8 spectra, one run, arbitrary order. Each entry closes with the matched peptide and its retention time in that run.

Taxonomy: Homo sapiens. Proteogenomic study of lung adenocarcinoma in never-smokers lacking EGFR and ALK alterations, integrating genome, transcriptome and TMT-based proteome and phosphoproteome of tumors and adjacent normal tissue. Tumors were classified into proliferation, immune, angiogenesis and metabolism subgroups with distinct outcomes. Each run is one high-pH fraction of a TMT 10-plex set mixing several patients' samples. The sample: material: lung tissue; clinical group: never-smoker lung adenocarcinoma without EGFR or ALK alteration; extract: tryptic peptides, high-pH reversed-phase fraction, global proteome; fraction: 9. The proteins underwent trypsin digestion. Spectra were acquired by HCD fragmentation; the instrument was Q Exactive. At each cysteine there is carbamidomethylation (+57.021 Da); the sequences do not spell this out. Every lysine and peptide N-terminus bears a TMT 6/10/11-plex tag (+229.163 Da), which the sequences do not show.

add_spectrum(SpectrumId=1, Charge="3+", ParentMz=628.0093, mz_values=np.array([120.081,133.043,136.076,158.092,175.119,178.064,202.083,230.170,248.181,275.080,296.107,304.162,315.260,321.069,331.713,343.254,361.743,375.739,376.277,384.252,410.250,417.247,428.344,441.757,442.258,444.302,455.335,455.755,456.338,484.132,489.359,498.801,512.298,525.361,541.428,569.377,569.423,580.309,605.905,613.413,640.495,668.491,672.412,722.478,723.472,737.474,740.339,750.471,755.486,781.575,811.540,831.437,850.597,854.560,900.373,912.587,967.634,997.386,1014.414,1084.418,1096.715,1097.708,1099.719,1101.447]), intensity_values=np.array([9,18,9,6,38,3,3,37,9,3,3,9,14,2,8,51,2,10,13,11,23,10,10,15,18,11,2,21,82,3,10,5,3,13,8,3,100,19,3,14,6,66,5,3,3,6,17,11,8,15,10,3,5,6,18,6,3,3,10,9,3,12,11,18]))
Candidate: LLIVLSNCCYLER 0.99
Fragment matches: 133.043 is immonium C(cam); 136.076 is immonium Y; 158.092 is y1-NH3+; 175.119 is y1+; 202.083 is internal SN; 230.170 is intact tag; 275.080 is internal NC; 304.162 is y2+; 315.260 is a1+; 321.069 is internal CC; 343.254 is b1+; 417.247 is y3+; 428.344 is a2+; 456.338 is b2+; 484.132 is internal CCY; 541.428 is a3+; 569.423 is b3+; 580.309 is y4+; 640.495 is a4+; 668.491 is b4+; 740.339 is y5+; 781.575 is b5+; 850.597 is b6-H2O+; 900.373 is y6+; 997.386 is y7-NH3+; 1014.414 is y7+; 1084.418 is y8-NH3+; 1101.447 is y8+
Retention time: 170.8 min

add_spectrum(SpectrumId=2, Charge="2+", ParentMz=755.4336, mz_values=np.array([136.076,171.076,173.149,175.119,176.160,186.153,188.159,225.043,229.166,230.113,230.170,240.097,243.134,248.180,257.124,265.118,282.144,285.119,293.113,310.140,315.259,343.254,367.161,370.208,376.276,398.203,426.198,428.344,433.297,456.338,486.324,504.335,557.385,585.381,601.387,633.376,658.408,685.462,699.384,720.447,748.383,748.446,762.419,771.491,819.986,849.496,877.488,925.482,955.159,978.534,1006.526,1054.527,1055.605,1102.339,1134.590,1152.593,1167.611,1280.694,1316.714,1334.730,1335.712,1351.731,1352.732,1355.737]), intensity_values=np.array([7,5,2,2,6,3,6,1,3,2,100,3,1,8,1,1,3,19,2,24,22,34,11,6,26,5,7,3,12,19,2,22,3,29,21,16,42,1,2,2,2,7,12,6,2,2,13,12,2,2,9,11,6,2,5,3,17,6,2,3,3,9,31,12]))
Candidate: ILEYEEQK 0.99
Fragment matches: 136.076 is immonium Y; 230.170 is intact tag; 243.134 is internal LE; 265.118 is internal EY-CO; 293.113 is internal EY; 315.259 is a1+; 343.254 is b1+; 376.276 is y1+; 428.344 is a2+; 456.338 is b2+; 486.324 is y2-H2O+; 504.335 is y2+; 557.385 is a3+; 585.381 is b3+; 633.376 is y3+; 720.447 is a4+; 748.446 is b4+; 762.419 is y4+; 849.496 is a5+; 877.488 is b5+; 925.482 is y5+; 978.534 is a6+; 1006.526 is b6+; 1054.527 is y6+; 1134.590 is b7+; 1167.611 is y7+
Retention time: 138.4 min

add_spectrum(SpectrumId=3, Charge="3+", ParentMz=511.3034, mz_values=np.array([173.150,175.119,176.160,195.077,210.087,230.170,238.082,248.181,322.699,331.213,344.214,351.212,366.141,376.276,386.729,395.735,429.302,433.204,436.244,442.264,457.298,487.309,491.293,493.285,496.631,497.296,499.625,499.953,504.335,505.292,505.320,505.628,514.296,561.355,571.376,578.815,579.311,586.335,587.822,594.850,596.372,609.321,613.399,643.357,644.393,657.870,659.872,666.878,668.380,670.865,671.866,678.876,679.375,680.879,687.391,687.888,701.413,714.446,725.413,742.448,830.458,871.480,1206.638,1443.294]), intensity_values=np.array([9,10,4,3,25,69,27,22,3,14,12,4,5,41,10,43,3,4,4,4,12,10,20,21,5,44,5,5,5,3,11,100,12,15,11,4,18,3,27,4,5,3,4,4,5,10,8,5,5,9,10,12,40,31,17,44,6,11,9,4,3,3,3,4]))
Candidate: NLREEREK 0.99
Fragment matches: 230.170 is intact tag; 322.699 is y3-NH3++; 331.213 is y3++; 344.214 is b1+; 376.276 is y1+; 386.729 is y4-H2O++; 395.735 is y4++; 429.302 is a2+; 436.244 is b5++; 457.298 is b2+; 487.309 is y2-H2O+; 505.320 is y2+; 505.628 is p-NH3+++; 514.296 is b6++; 578.815 is b7++; 586.335 is y7-NH3++; 594.850 is y7++; 596.372 is b3-NH3+; 613.399 is b3+; 644.393 is y3-NH3+; 714.446 is a4+; 725.413 is b4-NH3+; 742.448 is b4+; 871.480 is b5+
Retention time: 72.1 min

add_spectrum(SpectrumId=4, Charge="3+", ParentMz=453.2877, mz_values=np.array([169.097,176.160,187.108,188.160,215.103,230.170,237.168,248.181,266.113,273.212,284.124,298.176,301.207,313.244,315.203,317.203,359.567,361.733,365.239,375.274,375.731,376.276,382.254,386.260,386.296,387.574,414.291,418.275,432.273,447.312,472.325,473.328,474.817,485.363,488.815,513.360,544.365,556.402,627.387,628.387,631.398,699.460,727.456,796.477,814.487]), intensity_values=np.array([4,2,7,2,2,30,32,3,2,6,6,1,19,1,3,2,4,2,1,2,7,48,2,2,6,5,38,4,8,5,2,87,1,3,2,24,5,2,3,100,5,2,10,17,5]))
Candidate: ALVDVSAPK 0.99
Fragment matches: 169.097 is internal AP; 187.108 is internal VS; 215.103 is internal VD; 230.170 is intact tag; 237.168 is y2++; 273.212 is a1+; 301.207 is b1+; 376.276 is y1+; 386.296 is a2+; 414.291 is b2+; 473.328 is y2+; 485.363 is a3+; 513.360 is b3+; 544.365 is y3+; 628.387 is b4+; 631.398 is y4+; 699.460 is a5+; 727.456 is b5+; 796.477 is b6-H2O+; 814.487 is b6+
Retention time: 133.6 min

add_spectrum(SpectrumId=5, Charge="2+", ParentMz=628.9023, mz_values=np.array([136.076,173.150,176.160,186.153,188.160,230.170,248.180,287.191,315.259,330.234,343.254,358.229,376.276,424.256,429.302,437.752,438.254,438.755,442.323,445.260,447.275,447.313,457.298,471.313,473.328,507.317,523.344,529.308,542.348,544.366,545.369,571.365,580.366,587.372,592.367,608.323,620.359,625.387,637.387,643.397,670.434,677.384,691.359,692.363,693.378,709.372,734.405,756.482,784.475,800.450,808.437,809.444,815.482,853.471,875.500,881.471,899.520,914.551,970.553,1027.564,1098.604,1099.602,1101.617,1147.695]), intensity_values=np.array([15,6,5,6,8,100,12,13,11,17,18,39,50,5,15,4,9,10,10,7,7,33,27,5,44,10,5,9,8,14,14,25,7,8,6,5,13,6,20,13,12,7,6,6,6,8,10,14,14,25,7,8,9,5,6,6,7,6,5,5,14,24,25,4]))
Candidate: LVEVNPK 0.99
Fragment matches: 230.170 is intact tag; 315.259 is a1+; 343.254 is b1+; 376.276 is y1+; 442.323 is b2+; 473.328 is y2+; 571.365 is b3+; 587.372 is y3+; 670.434 is b4+; 756.482 is a5+; 784.475 is b5+; 815.482 is y5+; 914.551 is y6+
Retention time: 127.0 min

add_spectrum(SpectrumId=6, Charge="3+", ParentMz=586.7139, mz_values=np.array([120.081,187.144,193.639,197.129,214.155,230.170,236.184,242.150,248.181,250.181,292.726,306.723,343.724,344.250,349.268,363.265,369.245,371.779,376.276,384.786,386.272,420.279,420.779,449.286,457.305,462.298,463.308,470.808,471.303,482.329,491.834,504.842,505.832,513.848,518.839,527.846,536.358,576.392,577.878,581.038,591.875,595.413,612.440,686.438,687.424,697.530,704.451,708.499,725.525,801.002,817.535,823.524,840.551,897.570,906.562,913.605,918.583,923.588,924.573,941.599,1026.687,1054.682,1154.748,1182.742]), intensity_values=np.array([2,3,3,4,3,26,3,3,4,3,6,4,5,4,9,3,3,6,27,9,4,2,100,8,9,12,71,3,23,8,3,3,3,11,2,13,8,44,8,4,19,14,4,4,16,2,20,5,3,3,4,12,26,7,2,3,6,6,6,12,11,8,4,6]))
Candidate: RLLLDTLQLSK 0.99
Fragment matches: 193.639 is b1++; 214.155 is internal LQ-CO; 230.170 is intact tag; 242.150 is internal LQ; 250.181 is b2++; 306.723 is b3++; 343.724 is y4-H2O++; 363.265 is b4++; 376.276 is y1+; 386.272 is b1+; 420.779 is b5++; 462.298 is b6-H2O++; 463.308 is y2+; 471.303 is b6++; 482.329 is b2-NH3+; 518.839 is b7-H2O++; 527.846 is b7++; 576.392 is y3+; 581.038 is p-NH3+++; 591.875 is b8++; 595.413 is b3-NH3+; 612.440 is b3+; 686.438 is y4-H2O+; 687.424 is y4-NH3+; 697.530 is a4+; 704.451 is y4+; 708.499 is b4-NH3+; 725.525 is b4+; 817.535 is y5+; 823.524 is b5-NH3+; 840.551 is b5+; 913.605 is a6+; 918.583 is y6+; 923.588 is b6-H2O+; 924.573 is b6-NH3+; 941.599 is b6+; 1026.687 is a7+; 1054.682 is b7+; 1154.748 is a8+; 1182.742 is b8+
Retention time: 155.8 min

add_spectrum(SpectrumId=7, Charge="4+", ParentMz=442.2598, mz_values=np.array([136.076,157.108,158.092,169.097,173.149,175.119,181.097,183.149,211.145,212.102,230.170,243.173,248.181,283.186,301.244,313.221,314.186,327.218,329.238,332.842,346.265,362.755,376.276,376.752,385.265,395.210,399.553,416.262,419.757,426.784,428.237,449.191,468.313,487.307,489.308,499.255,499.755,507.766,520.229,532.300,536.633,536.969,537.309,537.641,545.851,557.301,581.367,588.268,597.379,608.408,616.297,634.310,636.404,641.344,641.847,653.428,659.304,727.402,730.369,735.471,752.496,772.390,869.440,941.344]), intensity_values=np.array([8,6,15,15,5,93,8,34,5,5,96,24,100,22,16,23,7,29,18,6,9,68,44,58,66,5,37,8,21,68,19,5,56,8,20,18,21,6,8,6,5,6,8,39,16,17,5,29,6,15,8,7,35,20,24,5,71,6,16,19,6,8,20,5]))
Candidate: VRPAVQPIACNRR 0.99
Fragment matches: 157.108 is y1-H2O+; 158.092 is y1-NH3+; 169.097 is internal PA; 175.119 is y1+; 183.149 is internal PI-CO; 211.145 is internal PI; 230.170 is intact tag; 243.173 is b2++; 283.186 is b3-NH3++; 301.244 is a1+; 327.218 is b4++; 329.238 is b1+; 376.752 is b5++; 395.210 is y6++; 428.237 is y3-NH3+; 468.313 is b2-NH3+; 489.308 is b7++; 499.255 is y8-NH3++; 499.755 is y8-NH3++ M+1; 507.766 is y8++; 545.851 is b8++; 557.301 is y9++; 581.367 is b9++; 588.268 is y4-NH3+; 636.404 is b4-NH3+; 641.344 is y11++; 641.847 is y11++ M+1; 653.428 is b4+; 659.304 is y5-NH3+; 735.471 is b5-NH3+; 752.496 is b5+; 772.390 is y6-NH3+; 869.440 is y7-NH3+
Retention time: 83.8 min

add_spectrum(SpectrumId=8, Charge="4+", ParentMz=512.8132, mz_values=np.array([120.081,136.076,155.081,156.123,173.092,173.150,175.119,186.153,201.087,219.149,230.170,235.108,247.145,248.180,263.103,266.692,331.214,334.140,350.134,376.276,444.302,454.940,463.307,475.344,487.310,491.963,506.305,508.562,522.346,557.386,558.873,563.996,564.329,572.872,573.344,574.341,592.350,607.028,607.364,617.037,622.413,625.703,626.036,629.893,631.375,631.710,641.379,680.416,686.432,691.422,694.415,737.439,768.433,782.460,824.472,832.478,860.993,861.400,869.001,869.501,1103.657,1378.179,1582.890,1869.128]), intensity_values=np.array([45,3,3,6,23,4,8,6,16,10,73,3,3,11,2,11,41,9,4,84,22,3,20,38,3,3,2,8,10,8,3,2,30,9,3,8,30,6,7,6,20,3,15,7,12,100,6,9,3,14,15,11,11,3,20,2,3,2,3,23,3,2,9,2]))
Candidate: TLIEKTNEERK 0.99
Fragment matches: 230.170 is intact tag; 266.692 is y2++; 331.214 is b1+; 376.276 is y1+; 444.302 is b2+; 454.940 is y7+++; 508.562 is p-NH3++++; 522.346 is b5++; 557.386 is b3+; 572.872 is b6++; 573.344 is y10+++; 629.893 is b7++; 686.432 is b4+; 694.415 is b8++
Retention time: 100.8 min